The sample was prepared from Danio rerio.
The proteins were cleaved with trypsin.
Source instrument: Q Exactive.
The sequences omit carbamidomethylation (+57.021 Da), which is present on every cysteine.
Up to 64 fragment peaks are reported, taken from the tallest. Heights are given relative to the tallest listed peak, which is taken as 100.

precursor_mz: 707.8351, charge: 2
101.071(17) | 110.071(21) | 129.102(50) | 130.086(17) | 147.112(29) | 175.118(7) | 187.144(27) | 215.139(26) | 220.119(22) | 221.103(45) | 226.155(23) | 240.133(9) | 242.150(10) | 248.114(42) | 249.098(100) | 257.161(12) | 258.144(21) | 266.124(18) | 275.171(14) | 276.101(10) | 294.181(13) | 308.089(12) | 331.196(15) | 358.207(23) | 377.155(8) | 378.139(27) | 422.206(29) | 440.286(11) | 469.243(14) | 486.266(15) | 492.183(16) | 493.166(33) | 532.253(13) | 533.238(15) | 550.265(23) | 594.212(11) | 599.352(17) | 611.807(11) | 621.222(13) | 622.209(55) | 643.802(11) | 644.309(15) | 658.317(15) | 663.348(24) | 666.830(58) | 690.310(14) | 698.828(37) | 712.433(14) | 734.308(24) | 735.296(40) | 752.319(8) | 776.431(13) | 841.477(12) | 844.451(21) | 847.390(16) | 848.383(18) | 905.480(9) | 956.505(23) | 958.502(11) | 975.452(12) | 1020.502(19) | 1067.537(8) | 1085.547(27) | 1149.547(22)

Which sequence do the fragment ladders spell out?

The precursor's neutral mass is 1413.656 Da, given m/z 707.8351 and charge 2+.

y series (read from the C-terminus; start 19.018, water plus a proton):
y1 147.112: +128.094 = K
y2 275.171: +128.059 = Q
y3 422.206: +147.035 = M(+15.99)
y4 550.265: +128.059 = Q
y5 663.348: +113.083 = L/I
y6 776.431: +113.083 = L/I
y7 905.480: +129.049 = E
y8 1020.502: +115.022 = D
y9 1149.547: +129.045 = E
From the end of the y ladder to the whole peptide (MH+): 265.12 = a gap that may be H + Q (this step gives no order)

b ladder, read from the N-terminal end, beginning with a proton (1.007):
b2 266.124: +265.117 = a gap that may be H + Q (this step gives no order)
b(n) 752.319: +486.195 = a gap (residues unknown)

These singly charged ions give only part of the sequence: (265.117 Da)EDELLQM[+15.9949]QK. I and L are not distinguished.

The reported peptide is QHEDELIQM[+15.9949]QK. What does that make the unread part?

The gap of 265.117 is QH, calculated 265.117.
The whole peptide comes to 1413.656 Da, against 1413.656 measured.

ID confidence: 99%
Ion assignments: 101.071 -> a_1; 110.071 -> imm. H; 129.102 -> y_1-H2O; 130.086 -> y_1-NH3; 147.112 -> y_1; 242.150 -> internal IQ; 248.114 -> b_2-H2O; 249.098 -> b_2-NH3; 257.161 -> y_2-H2O; 258.144 -> y_2-NH3; 266.124 -> b_2; 275.171 -> y_2; 276.101 -> internal QM[+15.9949]; 358.207 -> y_3-CH4SO; 377.155 -> b_3-H2O; 378.139 -> b_3-NH3; 422.206 -> y_3; 486.266 -> y_4-CH4SO; 492.183 -> b_4-H2O; 493.166 -> b_4-NH3; 532.253 -> y_4-H2O; 533.238 -> y_4-NH3; 550.265 -> y_4; 599.352 -> y_5-CH4SO; 611.807 -> y_10-CH4SO(2+); 621.222 -> b_5-H2O; 622.209 -> b_5-NH3; 643.802 -> y_10(2+); 644.309 -> y_10(2+) M+1; 663.348 -> y_5; 698.828 -> precursor-H2O(2+); 712.433 -> y_6-CH4SO; 734.308 -> b_6-H2O; 735.296 -> b_6-NH3; 752.319 -> b_6; 776.431 -> y_6; 841.477 -> y_7-CH4SO; 847.390 -> b_7-H2O; 848.383 -> b_7-NH3; 905.480 -> y_7; 956.505 -> y_8-CH4SO; 975.452 -> b_8-H2O; 1020.502 -> y_8; 1085.547 -> y_9-CH4SO; 1149.547 -> y_9